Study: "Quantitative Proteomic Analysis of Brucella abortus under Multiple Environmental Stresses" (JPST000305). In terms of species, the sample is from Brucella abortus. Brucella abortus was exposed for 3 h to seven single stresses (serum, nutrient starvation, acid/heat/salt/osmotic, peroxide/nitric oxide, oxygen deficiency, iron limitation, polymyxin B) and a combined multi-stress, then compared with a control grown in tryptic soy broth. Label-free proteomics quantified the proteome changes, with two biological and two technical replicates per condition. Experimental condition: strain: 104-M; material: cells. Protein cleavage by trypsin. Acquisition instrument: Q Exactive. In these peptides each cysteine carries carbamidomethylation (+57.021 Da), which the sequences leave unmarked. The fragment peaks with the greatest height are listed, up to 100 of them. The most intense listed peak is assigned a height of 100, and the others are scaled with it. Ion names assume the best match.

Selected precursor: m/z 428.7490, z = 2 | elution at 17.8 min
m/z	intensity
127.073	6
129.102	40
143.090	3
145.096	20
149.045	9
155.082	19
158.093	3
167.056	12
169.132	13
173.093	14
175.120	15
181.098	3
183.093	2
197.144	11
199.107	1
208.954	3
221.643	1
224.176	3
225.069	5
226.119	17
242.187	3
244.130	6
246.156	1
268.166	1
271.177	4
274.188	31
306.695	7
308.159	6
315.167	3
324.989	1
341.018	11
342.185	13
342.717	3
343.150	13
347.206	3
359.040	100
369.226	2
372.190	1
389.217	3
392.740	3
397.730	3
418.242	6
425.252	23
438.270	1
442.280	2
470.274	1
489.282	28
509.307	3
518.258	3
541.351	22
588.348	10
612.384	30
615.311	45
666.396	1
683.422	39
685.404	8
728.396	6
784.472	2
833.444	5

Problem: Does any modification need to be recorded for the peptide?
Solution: No, none to report.

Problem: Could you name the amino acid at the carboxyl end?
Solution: Arginine, R.

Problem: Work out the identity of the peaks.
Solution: 615.31 y5, 274.19 y2, 175.12 y1, 728.40 y6, 308.16 y5 2+, 389.22 y3, 518.26 y4, 224.18 b2-H2O, 158.09 y1-NH3, 242.19 b2, 372.19 y3-NH3

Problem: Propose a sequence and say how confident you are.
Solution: KLPEDVR
Est. probability: 0.99
Lower-ranked matches: none close

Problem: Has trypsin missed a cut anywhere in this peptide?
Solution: It contains 1, located after K1.

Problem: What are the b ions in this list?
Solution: b2.